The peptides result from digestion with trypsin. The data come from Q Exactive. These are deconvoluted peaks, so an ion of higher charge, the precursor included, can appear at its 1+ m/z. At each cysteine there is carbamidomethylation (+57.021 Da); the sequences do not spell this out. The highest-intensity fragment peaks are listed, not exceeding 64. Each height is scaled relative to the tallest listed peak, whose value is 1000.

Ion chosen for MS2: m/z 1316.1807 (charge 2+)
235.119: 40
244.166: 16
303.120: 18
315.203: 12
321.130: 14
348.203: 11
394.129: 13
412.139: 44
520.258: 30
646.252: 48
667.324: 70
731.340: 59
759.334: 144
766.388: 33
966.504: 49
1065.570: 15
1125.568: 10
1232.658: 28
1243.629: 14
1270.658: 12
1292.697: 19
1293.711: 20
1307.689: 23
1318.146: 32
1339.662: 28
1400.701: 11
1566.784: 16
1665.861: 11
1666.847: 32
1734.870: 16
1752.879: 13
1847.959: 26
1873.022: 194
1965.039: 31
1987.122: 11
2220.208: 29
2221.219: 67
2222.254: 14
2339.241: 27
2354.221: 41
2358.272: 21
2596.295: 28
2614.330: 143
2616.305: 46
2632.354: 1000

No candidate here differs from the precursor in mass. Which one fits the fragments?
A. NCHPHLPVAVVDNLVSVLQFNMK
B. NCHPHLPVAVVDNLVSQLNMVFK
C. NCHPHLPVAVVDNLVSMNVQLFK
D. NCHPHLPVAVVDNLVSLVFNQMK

Choose D, NCHPHLPVAVVDNLVSLVFNQMK. The number of matched b and y ions is 16 for A, 13 for B, 13 for C and 18 for D.

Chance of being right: 99%
Assignments:
348.203	internal PHL
394.129	b3-H2O
412.139	b3
520.258	y4
646.252	b5
667.324	y5
731.340	a6
759.334	b6
766.388	y6
966.504	y8
1065.570	y9
1125.568	b10
1292.697	y11
1293.711	y11 M+1
1307.689	parent-NH3^2
1339.662	b12
1566.784	b14
1665.861	b15
1734.870	b16-H2O
1752.879	b16
1847.959	b17-H2O
1873.022	y17
1965.039	b18
2220.208	y20
2221.219	y20 M+1
2339.241	y21-H2O
2354.221	b21